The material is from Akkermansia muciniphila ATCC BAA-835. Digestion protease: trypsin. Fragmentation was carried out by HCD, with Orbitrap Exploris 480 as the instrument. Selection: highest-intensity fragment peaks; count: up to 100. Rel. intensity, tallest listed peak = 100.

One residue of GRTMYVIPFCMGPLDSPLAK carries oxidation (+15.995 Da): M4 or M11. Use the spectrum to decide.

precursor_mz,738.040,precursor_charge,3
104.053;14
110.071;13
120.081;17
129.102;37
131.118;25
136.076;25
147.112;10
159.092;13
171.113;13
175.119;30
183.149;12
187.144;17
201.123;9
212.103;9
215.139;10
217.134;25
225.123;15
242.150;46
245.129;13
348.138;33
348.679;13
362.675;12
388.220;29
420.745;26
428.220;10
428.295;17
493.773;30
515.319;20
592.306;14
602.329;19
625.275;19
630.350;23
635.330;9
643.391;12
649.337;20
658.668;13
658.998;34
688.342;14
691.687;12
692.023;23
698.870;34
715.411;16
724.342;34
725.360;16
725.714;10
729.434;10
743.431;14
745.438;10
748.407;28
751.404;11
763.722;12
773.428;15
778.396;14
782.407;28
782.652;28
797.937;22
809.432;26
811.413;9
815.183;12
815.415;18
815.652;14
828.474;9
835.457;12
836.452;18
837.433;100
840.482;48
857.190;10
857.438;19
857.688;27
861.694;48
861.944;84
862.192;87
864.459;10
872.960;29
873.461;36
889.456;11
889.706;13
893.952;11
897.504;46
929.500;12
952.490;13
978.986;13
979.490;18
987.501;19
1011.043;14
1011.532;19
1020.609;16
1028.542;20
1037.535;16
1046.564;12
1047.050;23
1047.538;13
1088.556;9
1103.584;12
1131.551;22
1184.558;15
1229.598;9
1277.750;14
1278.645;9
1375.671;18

Ion evidence (b6+ at 724.342, b7+ at 837.433 and y11+ at 1131.551) fits M4, not M11. The modification is assigned to M4: GRTM[Oxidation]YVIPFCMGPLDSPLAK.

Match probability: 0.99
Peak assignments:
m/z 147.112: y1+
m/z 515.319: y5+
m/z 630.350: y6+
m/z 743.431: y7+
m/z 840.482: y8+
m/z 420.745: y8++
m/z 897.504: y9+
m/z 1028.542: y10+
m/z 1131.551: y11+
m/z 1375.671: y13+
m/z 688.342: y13++
m/z 625.275: b5+
m/z 724.342: b6+
m/z 362.675: b6++
m/z 837.433: b7+
m/z 1184.558: b10+
m/z 129.102: y1-H2O+
m/z 201.123: y2-NH3+
m/z 773.428: b7-CH4SO+
m/z 809.432: a7+
m/z 348.138: int PFC
m/z 104.053: M immonium
m/z 120.081: F immonium
m/z 136.076: Y immonium